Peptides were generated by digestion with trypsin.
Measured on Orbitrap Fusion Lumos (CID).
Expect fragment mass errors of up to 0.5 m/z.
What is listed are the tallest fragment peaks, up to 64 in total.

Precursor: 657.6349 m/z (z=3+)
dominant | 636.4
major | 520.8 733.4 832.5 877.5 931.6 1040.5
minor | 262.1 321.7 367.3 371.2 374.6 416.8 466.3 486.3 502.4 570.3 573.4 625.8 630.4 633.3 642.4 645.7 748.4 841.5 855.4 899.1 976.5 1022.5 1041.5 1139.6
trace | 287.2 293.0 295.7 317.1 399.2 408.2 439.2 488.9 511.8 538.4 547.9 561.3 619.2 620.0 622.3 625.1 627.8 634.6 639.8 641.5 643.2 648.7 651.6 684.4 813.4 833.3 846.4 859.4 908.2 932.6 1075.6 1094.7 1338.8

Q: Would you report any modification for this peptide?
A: Yes, it is modified: a TMT 6/10/11-plex tag on the N-terminus, carbamidomethylation on C5 and oxidation on M11.

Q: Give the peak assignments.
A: 486.3: y4 | 633.3: y5 +M[Oxidation] | 748.4: y6 +D | 877.5: y7 +E | 1040.5: y8 +Y | 520.8: y8++ | 1139.6: y9 +V | 570.3: y9++ | 620.0: y10++ +V | 502.4: b3 +[TMT6plex]-NSA | 573.4: b4 +A | 733.4: b5 +C[Carbamidomethyl] | 832.5: b6 +V | 416.8: b6++ | 931.6: b7 +V | 466.3: b7++ | 1094.7: b8 +Y | 547.9: b8++ | 1338.8: b10 +ED | 855.4: b13++ +M[Oxidation]SH | 899.1: b14++ +S | 1022.5: y8-H2O | 833.3: b6 13C | 932.6: b7 13C | 1041.5: y8 13C

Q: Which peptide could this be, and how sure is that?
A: [TMT6plex]-NSAAC[Carbamidomethyl]VVYEDM[Oxidation]SHSR (0.99)

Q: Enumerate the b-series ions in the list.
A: b3, b4, b5, b6, b7, b8, b10, b13 and b14.